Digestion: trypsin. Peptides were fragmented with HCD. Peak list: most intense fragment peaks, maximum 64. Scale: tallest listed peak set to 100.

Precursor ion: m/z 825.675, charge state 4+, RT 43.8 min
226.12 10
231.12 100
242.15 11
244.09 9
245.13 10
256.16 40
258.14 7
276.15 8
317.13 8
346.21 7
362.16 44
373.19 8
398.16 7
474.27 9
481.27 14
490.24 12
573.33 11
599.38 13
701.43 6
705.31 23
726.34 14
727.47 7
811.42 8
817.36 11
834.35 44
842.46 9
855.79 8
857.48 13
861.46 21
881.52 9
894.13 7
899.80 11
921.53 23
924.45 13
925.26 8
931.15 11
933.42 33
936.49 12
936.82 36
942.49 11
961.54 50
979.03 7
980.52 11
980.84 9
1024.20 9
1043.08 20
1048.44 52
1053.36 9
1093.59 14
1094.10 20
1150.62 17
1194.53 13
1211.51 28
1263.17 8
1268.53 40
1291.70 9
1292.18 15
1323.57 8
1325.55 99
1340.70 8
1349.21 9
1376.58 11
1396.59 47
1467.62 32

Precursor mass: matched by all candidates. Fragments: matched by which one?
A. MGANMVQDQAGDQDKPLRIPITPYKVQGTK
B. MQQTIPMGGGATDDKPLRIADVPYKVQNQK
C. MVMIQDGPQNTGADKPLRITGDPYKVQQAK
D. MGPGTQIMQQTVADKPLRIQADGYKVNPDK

Result: C, MVMIQDGPQNTGADKPLRITGDPYKVQQAK.

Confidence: secure, 99%
Ion assignments: {"b2": 231.12, "y8": 961.54, "b3": 362.16, "y16^2+": 921.53, "y24^3+": 861.46, "y20^2+ isotope": 1094.10, "y19^2+": 1043.08, "y21^2+": 1150.62, "y8^2+": 481.27, "y20^2+": 1093.59, "y15^2+": 857.48, "y5": 573.33, "y26^3+": 942.49, "y25^3+": 899.80, "y23^3+": 842.46, "y4": 474.27, "internal GAD": 244.09, "y25^2+": 1349.21, "y23^2+": 1263.17, "internal MIQ": 373.19, "y25-NH3^2+": 1340.70, "internal QDGP": 398.16, "y17^2+": 979.03, "y3": 346.21, "y6": 701.43}